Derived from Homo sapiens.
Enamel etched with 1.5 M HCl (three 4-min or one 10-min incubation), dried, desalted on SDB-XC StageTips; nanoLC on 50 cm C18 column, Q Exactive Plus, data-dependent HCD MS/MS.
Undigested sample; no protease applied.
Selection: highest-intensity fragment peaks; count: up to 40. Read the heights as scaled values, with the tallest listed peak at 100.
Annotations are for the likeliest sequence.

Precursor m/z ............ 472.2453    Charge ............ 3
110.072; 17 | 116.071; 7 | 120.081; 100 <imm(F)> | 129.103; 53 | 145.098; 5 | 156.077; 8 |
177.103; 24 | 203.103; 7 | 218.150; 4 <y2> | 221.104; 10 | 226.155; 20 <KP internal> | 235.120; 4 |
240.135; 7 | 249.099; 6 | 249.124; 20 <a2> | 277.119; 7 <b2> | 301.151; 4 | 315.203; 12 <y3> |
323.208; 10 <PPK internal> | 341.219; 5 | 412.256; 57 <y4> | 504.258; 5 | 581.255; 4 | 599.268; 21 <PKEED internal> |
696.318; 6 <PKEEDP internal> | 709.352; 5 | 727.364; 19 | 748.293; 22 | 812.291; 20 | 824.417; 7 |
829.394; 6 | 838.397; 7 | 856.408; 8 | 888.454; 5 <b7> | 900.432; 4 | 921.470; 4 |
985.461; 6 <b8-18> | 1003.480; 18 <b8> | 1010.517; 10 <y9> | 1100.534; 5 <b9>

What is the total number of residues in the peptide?
It has 12 residues.

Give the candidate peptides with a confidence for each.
{"FEKPKEEDPPKA": "99%"}

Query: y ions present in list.
y2, y3, y4 and y9.

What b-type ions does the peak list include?
b2, b7, b8 and b9.

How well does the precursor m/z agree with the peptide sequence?
The calculated m/z is 472.2453, so the error is +0.1 ppm.